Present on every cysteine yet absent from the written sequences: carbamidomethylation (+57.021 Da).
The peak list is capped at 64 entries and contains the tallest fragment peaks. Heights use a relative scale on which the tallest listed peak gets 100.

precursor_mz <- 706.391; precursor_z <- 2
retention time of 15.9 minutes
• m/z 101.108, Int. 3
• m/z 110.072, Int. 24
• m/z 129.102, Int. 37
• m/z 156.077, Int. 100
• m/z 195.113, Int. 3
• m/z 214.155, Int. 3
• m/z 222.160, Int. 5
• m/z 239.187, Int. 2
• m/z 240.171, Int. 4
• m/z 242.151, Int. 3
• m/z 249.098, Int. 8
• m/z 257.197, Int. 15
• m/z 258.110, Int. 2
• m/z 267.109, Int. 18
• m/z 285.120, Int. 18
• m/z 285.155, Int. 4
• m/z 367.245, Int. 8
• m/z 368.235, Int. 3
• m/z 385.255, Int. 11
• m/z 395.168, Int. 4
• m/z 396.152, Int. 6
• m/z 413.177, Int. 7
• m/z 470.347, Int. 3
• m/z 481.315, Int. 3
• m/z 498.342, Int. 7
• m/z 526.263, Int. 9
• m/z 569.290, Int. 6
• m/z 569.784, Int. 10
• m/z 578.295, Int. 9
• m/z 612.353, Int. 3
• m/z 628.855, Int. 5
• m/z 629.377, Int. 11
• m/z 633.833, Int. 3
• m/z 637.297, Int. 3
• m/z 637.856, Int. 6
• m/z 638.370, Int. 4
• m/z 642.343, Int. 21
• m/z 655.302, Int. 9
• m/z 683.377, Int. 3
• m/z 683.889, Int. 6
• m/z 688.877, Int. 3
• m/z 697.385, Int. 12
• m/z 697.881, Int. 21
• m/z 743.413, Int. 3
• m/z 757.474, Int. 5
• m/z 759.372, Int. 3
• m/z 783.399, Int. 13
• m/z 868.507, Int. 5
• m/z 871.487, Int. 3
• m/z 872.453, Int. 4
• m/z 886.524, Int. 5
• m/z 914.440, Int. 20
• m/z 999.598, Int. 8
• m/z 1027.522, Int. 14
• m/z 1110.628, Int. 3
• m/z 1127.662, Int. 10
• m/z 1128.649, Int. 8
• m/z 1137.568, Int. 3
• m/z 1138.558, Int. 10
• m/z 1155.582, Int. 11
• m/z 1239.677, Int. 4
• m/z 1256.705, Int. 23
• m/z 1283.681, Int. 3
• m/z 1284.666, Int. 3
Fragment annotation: a1 at 101.11 | immonium H at 110.07 | y1 at 156.08 | int. QI-CO at 214.16 | b2-H2O at 239.19 | b2-NH3 at 240.17 | int. QI at 242.15 | b2 at 257.20 | int. QE at 258.11 | y2-H2O at 267.11 | y2 at 285.12 | b3-H2O at 367.25 | b3 at 385.26 | y3-H2O at 395.17 | y3-NH3 at 396.15 | y3 at 413.18 | a4 at 470.35 | b4-NH3 at 481.32 | b4 at 498.34 | y4 at 526.26 | y9-H2O++ at 569.29 | y9-NH3++ at 569.78 | y9++ at 578.30 | b5-NH3 at 612.35 | b10++ at 628.86 | b5 at 629.38 | y10-NH3++ at 633.83 | y5-H2O at 637.30 | y10++ at 642.34 | y5 at 655.30 | parent-H2O++ at 697.39 | parent-NH3++ at 697.88 | b6 at 757.47 | y6 at 783.40 | b7-H2O at 868.51 | b7 at 886.52 | y7 at 914.44 | b8 at 999.60 | y8 at 1027.52 | b9-NH3 at 1110.63 | b9 at 1127.66 | y9-H2O at 1137.57 | y9-NH3 at 1138.56 | y9 at 1155.58 | b10-NH3 at 1239.68 | b10 at 1256.71 | y10 at 1283.68
Proposed peptides:
  KKQIMKEIQEH: 0.99
Chemical formula: C61H106N18O18S
Theoretical neutral mass: 1410.7653 Da
Backbone bonds with an ion: 10 of 10
From protein: Septin-7 (SEPTIN7, Q16181)
Position in protein: 208-218
Taxon: Homo sapiens
Neutral mass: 1410.767 Da
Peptide ends: one end was not made by the enzyme

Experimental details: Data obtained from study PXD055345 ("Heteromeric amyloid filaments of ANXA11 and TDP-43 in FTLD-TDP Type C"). This sample is of Homo sapiens origin. Sample details: material: prefrontal cortex, sarkosyl-insoluble filament extract; clinical group: FTLD-TDP type C; extract: sarkosyl-insoluble, chymotrypsin digest; fraction: 2. Digestion protease: chymotrypsin. Fragmentation: HCD; instrument: Q Exactive Plus.